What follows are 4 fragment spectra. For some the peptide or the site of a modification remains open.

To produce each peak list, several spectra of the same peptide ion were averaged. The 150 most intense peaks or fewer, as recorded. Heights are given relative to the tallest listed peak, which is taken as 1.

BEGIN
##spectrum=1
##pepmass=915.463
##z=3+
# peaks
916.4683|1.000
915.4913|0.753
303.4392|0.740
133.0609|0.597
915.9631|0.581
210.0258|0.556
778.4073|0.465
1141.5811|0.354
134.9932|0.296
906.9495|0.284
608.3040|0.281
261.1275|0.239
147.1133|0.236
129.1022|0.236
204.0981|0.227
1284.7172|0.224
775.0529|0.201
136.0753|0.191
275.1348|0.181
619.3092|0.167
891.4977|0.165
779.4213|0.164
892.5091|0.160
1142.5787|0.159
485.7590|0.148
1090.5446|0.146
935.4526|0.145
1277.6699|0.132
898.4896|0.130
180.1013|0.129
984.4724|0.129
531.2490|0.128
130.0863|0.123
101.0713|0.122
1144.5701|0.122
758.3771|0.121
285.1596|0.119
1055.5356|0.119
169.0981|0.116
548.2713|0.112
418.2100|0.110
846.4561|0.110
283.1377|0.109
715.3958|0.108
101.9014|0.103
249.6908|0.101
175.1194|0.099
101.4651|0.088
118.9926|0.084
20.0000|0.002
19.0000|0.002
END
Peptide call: IM[Oxidation]ISSAPVTAETLDSASYLGLSC[Carbamidomethyl]TIK, fairly confident, 90%
PTMs: oxidation on M2 and carbamidomethylation on C23; Chemical formula: C118H198N28O42S2; Stretches of unproven order: I1-M2, I3-S5, P7-A16, S17-Y18, G20-L21, S22-I25
Assigned peaks: 147.1133 (y1), 608.3040 (y5), 778.4073 (y7), 891.4977 (y8), 1141.5811 (y10), 261.1275 (b2), 548.2713 (b5), 619.3092 (b6), 129.1022 (y1-H2O), 130.0863 (y1-NH3), 1090.5446 (y21-NH3 2+), 136.0753 (Imm-Y), 779.4213 (y7 isotope), 892.5091 (y8 isotope), 1142.5787 (y10 isotope)

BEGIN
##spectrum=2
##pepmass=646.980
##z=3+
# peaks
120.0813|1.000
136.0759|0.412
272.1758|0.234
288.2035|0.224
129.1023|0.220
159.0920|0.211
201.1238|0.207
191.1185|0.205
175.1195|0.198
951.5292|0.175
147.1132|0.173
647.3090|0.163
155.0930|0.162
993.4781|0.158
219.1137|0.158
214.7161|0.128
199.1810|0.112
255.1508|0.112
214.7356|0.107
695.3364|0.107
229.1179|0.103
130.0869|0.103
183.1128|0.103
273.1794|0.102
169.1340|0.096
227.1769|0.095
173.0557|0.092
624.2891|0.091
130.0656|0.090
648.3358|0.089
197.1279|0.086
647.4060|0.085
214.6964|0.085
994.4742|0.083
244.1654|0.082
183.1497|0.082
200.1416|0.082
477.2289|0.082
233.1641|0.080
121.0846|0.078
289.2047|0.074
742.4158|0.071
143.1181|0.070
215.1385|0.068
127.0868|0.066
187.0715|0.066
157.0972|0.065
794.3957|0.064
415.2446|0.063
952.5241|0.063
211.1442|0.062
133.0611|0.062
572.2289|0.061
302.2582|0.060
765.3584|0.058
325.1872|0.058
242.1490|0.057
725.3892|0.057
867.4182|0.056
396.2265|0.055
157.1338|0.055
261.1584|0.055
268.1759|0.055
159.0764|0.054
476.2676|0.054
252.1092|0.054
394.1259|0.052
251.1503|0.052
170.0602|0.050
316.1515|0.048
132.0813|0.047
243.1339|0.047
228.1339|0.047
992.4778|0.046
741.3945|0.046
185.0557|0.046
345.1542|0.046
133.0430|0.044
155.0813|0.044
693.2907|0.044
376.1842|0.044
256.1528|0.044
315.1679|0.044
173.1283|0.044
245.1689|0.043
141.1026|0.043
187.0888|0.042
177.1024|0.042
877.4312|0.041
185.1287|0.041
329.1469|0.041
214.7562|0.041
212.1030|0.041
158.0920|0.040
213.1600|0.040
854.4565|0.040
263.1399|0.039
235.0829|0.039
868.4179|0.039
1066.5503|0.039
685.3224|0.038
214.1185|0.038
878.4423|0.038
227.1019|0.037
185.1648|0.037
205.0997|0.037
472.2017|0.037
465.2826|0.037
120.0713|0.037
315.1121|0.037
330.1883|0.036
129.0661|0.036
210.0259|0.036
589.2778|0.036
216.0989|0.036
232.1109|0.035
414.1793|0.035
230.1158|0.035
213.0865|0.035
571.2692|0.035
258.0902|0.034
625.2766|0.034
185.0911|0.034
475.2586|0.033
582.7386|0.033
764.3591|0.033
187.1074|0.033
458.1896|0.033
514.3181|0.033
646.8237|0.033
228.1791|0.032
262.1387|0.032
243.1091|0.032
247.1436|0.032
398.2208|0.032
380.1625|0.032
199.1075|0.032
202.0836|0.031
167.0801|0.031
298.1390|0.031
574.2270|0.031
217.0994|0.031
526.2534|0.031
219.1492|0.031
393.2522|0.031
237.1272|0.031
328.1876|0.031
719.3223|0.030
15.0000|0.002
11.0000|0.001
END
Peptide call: IEDNVFIGPC[Carbamidomethyl]VAFTNDK, confident, 99%
PTMs: carbamidomethylation on C10; Chemical formula: C86H131N21O28S; Stretches of unproven order: I1-E2, D3-N4, F6-G8, P9-C10
Assigned peaks: 147.1132 (y1), 262.1387 (y2), 376.1842 (y3), 477.2289 (y4), 624.2891 (y5), 695.3364 (y6), 794.3957 (y7), 526.2534 (y9 2+), 243.1339 (b2), 472.2017 (b4), 571.2692 (b5), 129.1023 (y1-H2O), 130.0869 (y1-NH3), 230.1158 (y4-H2O 2+), 215.1385 (a2), 315.1121 (int(GPC[Carbamidomethyl])), 329.1469 (int(DNV)), 414.1793 (int(GPC[Carbamidomethyl]V)), 458.1896 (int(EDNV)), 120.0813 (Imm-F), 133.0430 (Imm-C(cam)), 121.0846 (Imm-F isotope)

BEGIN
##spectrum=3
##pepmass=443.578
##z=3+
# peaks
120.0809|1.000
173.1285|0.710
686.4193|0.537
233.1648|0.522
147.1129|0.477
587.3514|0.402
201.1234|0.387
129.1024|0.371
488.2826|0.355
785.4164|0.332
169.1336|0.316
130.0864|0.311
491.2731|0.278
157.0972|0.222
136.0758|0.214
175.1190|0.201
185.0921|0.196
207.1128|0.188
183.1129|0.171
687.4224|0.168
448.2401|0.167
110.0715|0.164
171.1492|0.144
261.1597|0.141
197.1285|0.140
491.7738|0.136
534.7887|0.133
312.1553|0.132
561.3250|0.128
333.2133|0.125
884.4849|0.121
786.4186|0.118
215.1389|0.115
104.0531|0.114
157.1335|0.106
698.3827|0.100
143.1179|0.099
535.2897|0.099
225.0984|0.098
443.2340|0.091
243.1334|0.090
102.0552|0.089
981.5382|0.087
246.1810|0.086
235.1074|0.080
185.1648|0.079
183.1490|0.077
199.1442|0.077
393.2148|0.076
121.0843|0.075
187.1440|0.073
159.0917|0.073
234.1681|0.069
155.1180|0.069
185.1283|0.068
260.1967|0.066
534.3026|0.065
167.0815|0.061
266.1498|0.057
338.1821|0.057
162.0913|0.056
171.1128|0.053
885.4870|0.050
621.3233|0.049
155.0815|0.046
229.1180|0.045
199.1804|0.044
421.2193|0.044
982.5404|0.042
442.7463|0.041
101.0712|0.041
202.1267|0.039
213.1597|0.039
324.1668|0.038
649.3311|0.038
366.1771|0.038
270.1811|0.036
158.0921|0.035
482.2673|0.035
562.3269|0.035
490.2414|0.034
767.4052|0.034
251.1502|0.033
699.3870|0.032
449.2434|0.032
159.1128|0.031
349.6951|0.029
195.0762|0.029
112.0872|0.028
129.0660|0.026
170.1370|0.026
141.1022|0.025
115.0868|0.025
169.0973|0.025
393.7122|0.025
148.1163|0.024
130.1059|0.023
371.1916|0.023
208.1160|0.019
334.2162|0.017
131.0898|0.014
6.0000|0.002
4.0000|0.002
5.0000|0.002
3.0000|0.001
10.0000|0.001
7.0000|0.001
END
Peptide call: IFSPVSHLN[Deamidated]SVK, confident, 99%
PTMs: deamidation on N9; Chemical formula: C61H97N15O18; Protein match: Oligopeptidase A (prlC, P27298); Stretches of unproven order: I1-F2
Assigned peaks: 147.1129 (y1), 246.1810 (y2), 333.2133 (y3), 448.2401 (y4), 561.3250 (y5), 698.3827 (y6), 349.6951 (y6 2+), 785.4164 (y7), 393.2148 (y7 2+), 884.4849 (y8), 981.5382 (y9), 491.2731 (y9 2+), 534.7887 (y10 2+), 261.1597 (b2), 129.1024 (y1-H2O), 130.0864 (y1-NH3), 767.4052 (y7-H2O), 482.2673 (y9-H2O 2+), 233.1648 (a2), 324.1668 (int(VSH)), 338.1821 (int(SHL)), 366.1771 (int(HLN[Deamidated])), 371.1916 (int(SPVS)), 421.2193 (int(PVSH)), 534.3026 (int(PVSHL)), 649.3311 (int(PVSHLN[Deamidated])), 110.0715 (Imm-H), 120.0809 (Imm-F), 121.0843 (Imm-F isotope), 130.1059 (y1-H2O isotope), 131.0898 (y1-NH3 isotope), 148.1163 (y1 isotope), 234.1681 (a2 isotope), 334.2162 (y3 isotope), 393.7122 (y7 2+ isotope), 449.2434 (y4 isotope), 491.7738 (y9 2+ isotope), 535.2897 (y10 2+ isotope), 562.3269 (y5 isotope), 699.3870 (y6 isotope), 786.4186 (y7 isotope), 885.4870 (y8 isotope), 982.5404 (y9 isotope)

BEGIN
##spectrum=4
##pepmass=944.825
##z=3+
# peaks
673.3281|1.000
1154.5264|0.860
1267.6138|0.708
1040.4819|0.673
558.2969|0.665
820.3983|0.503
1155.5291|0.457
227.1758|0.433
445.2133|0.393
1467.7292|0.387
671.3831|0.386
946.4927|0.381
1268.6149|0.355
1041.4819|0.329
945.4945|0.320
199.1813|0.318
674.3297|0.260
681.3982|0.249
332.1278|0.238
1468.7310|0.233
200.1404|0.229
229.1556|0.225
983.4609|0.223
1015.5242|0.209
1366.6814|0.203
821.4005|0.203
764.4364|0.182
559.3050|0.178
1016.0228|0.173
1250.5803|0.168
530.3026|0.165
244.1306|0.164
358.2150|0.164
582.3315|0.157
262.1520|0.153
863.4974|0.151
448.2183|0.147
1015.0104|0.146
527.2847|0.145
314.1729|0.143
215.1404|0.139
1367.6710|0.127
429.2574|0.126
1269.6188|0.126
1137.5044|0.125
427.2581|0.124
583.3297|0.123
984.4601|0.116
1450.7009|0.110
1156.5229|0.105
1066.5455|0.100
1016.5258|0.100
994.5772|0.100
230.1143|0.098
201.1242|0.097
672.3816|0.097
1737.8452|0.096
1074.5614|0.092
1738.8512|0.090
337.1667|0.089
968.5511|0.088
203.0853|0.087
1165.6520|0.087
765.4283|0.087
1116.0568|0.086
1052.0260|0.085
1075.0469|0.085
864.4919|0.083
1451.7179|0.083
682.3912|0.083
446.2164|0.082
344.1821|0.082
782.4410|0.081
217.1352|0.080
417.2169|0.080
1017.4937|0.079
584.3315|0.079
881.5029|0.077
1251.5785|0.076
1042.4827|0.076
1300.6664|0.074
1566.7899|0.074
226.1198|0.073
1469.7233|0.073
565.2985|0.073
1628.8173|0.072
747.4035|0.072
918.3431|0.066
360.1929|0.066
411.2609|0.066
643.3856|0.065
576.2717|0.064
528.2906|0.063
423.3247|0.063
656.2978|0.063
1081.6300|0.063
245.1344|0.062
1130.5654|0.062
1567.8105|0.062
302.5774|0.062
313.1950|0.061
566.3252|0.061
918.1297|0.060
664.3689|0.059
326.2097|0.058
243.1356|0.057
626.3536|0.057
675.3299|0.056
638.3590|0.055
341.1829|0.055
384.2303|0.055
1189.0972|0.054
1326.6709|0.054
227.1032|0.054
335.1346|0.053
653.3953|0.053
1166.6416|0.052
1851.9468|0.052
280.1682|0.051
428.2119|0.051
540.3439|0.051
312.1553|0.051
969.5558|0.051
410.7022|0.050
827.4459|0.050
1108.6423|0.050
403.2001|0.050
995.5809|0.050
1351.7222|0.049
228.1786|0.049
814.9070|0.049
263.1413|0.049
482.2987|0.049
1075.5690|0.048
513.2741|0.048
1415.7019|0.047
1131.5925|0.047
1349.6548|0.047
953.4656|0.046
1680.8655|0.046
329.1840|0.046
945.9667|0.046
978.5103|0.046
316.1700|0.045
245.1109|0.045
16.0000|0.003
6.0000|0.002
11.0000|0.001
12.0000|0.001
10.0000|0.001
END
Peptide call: IIMAEIPSP[Oxidation]LGNITVINGYFPQGESR, tentative, 50%; else IIMAEIP[Oxidation]SPLGNITVINGYFPQGESR, tentative, 45%
The site of the modification is ambiguous.
Assigned peaks (top candidate): 262.1520 (y2), 448.2183 (y4), 576.2717 (y5), 673.3281 (y6), 337.1667 (y6 2+), 820.3983 (y7), 410.7022 (y7 2+), 983.4609 (y8), 1040.4819 (y9), 1154.5264 (y10), 1267.6138 (y11), 1366.6814 (y12), 1467.7292 (y13), 227.1758 (b2), 358.2150 (b3), 429.2574 (b4), 558.2969 (b5), 671.3831 (b6), 656.2978 (y6-NH3), 1137.5044 (y10-NH3), 1250.5803 (y11-NH3), 1349.6548 (y12-NH3), 1450.7009 (y13-NH3), 199.1813 (a2), 530.3026 (a5), 643.3856 (a6), 201.1242 (int(TV)), 203.0853 (int(MA)), 215.1404 (int(IT)), 217.1352 (int(IM-CO)), 226.1198 (int(PQ)), 243.1356 (int(EI)), 245.1344 (int(IM)), 314.1729 (int(AEI)), 316.1700 (int(IMA)), 329.1840 (int(NIT)), 332.1278 (int(MAE)), 335.1346 (int(NGY)), 384.2303 (int(VING)), 445.2133 (int(IMAE)), 228.1786 (b2 isotope), 446.2164 (int(IMAE) isotope), 559.3050 (b5 isotope), 672.3816 (b6 isotope), 674.3297 (y6 isotope), 675.3299 (y6 2nd isotope), 821.4005 (y7 isotope), 984.4601 (y8 isotope), 1041.4819 (y9 isotope), 1042.4827 (y9 2nd isotope), 1155.5291 (y10 isotope), 1156.5229 (y10 2nd isotope), 1251.5785 (y11-NH3 isotope), 1268.6149 (y11 isotope), 1269.6188 (y11 2nd isotope), 1367.6710 (y12 isotope), 1451.7179 (y13-NH3 isotope), 1468.7310 (y13 isotope), 1469.7233 (y13 2nd isotope)

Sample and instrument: Species: Escherichia coli. Method used for fragmentation: HCD.